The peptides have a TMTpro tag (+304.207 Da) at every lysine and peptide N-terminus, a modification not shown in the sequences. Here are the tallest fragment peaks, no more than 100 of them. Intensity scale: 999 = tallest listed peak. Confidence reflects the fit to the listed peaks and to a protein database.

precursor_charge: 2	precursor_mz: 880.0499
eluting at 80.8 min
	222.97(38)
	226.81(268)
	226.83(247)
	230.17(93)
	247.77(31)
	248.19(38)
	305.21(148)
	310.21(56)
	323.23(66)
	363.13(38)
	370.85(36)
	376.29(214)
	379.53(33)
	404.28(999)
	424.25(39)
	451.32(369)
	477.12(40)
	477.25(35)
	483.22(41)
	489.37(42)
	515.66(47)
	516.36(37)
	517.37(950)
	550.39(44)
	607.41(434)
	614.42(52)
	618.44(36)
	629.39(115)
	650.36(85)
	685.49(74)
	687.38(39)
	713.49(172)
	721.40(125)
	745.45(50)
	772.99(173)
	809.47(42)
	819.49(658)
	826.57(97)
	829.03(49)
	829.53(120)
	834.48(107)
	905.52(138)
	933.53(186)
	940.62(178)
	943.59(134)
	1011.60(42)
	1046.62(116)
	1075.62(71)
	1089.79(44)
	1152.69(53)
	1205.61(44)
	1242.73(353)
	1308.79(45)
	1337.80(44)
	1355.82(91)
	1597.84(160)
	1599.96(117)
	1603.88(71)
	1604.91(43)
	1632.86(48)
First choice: VIPVLNPDGVK
Posterior probability: 0.99
PTMs: only the fixed ones; Error: -2.7 ppm; Explained intensity: 64%; Protein match: Putative carboxypeptidase (ycjI, Q6MHN2); Location: 119-129; Observed mass: 1758.085 Da; Residues whose order the peaks leave open: P7-D8
Explained peaks: 451.32 (y1+), 550.39 (y2+), 607.41 (y3+), 819.49 (y5+), 933.53 (y6+), 1046.62 (y7+), 1242.73 (y9+), 1355.82 (y10+), 404.28 (b1+), 517.37 (b2+), 614.42 (b3+), 713.49 (b4+), 826.57 (b5+), 940.62 (b6+), 1152.69 (b8+), 1308.79 (b10+), 376.29 (a1+), 489.37 (a2+), 685.49 (a4+), 310.21 (internal IPV), 424.25 (internal PVLN), 305.21 (whole tag)
Likely also present: RGVLKPGVELVEPTSGNTGIALAYVAAAR, 4+, precursor 880.26. Ions: 650.36 (y6+), 721.40 (y7+), 834.48 (y8+), 905.52 (y9+), 1075.62 (y11+)

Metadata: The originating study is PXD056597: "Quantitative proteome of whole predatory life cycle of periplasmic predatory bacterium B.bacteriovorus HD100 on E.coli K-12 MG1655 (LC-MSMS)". The specimen is from Bdellovibrio bacteriovorus HD100. The sample: strain: HD100 and K-12 MG1655; material: cell pellet; genotype: wild type; medium: Ca/HEPES buffer. Cleavage enzyme: trypsin. Spectrometer: Orbitrap Fusion Lumos.